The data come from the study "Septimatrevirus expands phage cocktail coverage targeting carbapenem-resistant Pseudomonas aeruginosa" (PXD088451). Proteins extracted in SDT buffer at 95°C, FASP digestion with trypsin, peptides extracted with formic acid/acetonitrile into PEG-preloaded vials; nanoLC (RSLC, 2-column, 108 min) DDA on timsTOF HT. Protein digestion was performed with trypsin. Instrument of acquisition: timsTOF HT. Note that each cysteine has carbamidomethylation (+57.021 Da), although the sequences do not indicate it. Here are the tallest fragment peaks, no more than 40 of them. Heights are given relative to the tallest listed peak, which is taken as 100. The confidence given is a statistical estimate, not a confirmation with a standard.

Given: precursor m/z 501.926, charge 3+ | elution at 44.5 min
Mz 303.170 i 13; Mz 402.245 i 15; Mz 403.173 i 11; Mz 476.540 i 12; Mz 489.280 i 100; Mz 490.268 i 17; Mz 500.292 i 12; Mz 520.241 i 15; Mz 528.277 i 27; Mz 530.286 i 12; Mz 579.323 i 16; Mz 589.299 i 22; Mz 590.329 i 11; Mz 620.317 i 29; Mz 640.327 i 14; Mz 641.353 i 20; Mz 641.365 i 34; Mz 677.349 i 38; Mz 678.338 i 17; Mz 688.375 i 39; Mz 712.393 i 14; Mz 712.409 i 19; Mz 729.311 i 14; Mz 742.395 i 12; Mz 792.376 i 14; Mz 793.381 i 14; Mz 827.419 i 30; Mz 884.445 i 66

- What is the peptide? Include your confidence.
  IREELAN(deam)GMSVQR [high]

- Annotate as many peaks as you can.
  402.25 = y3, 489.28 = y4, 528.28 = b4, 620.32 = y5, 641.37 = b5, 677.35 = y6, 712.39 = b6, 792.38 = y7, 827.42 = b7, 884.45 = b8

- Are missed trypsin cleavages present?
  The missed-cleavage count is 1, with no cut after R2.